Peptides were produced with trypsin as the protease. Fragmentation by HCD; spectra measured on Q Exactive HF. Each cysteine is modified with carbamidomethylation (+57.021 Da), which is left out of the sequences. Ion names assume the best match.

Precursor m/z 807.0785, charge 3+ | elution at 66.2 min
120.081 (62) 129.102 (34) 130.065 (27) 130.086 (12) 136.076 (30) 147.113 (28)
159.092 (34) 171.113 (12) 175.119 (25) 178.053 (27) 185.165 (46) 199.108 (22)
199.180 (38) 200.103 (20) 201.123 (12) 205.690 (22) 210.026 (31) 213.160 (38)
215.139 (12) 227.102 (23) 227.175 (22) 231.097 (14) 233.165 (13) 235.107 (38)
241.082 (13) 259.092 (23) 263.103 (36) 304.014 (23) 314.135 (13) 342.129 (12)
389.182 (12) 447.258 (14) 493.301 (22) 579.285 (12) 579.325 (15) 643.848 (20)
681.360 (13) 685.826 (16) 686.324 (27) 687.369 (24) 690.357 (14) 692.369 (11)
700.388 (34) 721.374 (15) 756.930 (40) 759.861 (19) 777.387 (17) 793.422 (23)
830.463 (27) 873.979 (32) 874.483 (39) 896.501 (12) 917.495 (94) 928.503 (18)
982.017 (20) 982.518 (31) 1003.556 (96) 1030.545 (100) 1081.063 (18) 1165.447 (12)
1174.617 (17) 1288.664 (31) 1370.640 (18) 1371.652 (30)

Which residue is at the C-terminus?
Arginine (R)

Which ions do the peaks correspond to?
m/z 120.081: imm(F)
m/z 175.119: y1
m/z 231.097: a2
m/z 241.082: b2-18
m/z 259.092: b2
m/z 314.135: PES internal
m/z 342.129: b3-18
m/z 493.301: y8^2
m/z 579.325: y10^2
m/z 643.848: y11^2
m/z 687.369: y18^3
m/z 700.388: y12^2
m/z 756.930: y13^2
m/z 830.463: y14^2
m/z 873.979: y15^2
m/z 874.483: y15^2 13C
m/z 917.495: y16^2
m/z 982.017: y17^2
m/z 982.518: y17^2 13C
m/z 1030.545: y18^2
m/z 1081.063: y19^2

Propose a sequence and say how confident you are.
EETPESSFLIEGDIIRPSPFR
Probability correct: 0.99